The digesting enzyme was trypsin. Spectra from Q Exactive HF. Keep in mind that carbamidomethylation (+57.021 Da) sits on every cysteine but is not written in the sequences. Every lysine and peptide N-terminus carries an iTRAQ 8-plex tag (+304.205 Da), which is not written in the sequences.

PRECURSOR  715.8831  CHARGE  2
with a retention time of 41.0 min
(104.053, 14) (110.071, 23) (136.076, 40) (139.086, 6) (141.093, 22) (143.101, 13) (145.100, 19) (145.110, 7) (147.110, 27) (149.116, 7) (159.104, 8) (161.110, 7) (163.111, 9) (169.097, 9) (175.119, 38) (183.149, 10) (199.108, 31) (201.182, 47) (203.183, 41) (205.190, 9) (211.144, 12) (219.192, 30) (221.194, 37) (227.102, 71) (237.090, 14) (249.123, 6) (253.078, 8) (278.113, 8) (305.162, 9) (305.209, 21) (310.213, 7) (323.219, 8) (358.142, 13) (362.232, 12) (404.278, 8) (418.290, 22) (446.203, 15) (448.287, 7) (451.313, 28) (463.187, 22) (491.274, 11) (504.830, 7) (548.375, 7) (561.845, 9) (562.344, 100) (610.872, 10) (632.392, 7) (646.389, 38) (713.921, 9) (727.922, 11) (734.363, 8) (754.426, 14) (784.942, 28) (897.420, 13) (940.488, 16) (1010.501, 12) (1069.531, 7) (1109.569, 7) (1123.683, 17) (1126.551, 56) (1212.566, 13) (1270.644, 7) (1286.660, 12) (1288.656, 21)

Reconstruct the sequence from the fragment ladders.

Neutral precursor mass: 1429.752 Da, from m/z 715.8831 at charge 2+.

y series (read from the C-terminus; start 19.018, water plus a proton):
y1 175.119: +156.101 = R
y 754.426: +579.307 = an unresolved gap
y 940.488: +186.062 = a gap (could be W, or A + D, or E + G, in either order)
y 1069.531: +129.043 = E
How far from the last y ion to MH+? 361.23 = G with the terminal +304.21

The b series goes from the N-terminus, and its starting value is a proton (1.007):
b1 362.232: +361.225 = G with the terminal +304.21
b2 491.274: +129.042 = E
b 734.363: +243.089 = a gap (could be D + Q, or E + N, or G + W, in either order)
b 897.420: +163.057 = Y
b 1010.501: +113.081 = L/I
b 1109.569: +99.068 = V
Beyond the last b ion, up to the whole peptide (MH+, less water): 303.18 = a gap (could be F + R, in either order)

The complement of y 754.426 lies 57.02 from b 734.363: G
The complement of y 175.119 lies 147.08 from b 1109.569: F

Result: GE[186.062 Da]GYLVFR, incomplete where a mass is shown. L stands for leucine or isoleucine, which have the same mass.

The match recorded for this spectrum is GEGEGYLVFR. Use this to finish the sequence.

Gap 186.062 -> GE (186.064)
The whole peptide comes to 1429.751 Da, against 1429.752 measured.

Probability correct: 99%
Explained peaks:
136.076: imm. Y
175.119: y1
305.162: y2-NH3
362.232: b1
491.274: b2
734.363: b5
754.426: y6
897.420: b6
940.488: y8
1010.501: b7
1069.531: y9
1109.569: b8